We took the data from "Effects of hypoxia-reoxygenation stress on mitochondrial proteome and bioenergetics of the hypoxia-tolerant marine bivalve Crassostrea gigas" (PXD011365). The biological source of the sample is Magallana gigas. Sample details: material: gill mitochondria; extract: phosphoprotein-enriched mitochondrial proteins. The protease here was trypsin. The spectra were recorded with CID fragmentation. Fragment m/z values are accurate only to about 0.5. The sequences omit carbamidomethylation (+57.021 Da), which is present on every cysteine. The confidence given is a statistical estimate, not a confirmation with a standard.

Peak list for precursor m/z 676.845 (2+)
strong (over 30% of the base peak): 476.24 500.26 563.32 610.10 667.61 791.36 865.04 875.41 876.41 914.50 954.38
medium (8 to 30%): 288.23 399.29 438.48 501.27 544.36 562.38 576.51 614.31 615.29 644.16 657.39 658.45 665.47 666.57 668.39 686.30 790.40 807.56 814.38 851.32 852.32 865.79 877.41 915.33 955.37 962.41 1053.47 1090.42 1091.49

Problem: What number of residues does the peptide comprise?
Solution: A total of 12 residues.

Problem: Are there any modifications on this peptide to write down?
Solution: Yes, it is modified: oxidation on M10.

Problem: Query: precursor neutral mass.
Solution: 1351.675 Da, calculated as (m/z − 1.00728) × 2.

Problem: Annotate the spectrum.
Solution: 667.61 is p-H2O^2+; 563.32 is y5; 954.38 is y8; 791.36 is y7; 476.24 is y4; 657.39 is b6-H2O; 790.40 is b7; 562.38 is b5; 955.37 is y8 isotope; 399.29 is b4; 1053.47 is y9; 544.36 is b5-H2O

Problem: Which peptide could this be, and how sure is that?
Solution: VTVVYIDSPM(+15.99)GR
Assignment confidence: almost certain

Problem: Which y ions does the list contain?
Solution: y4, y5, y7, y8 and y9.

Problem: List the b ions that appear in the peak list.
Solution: b4, b5 and b7.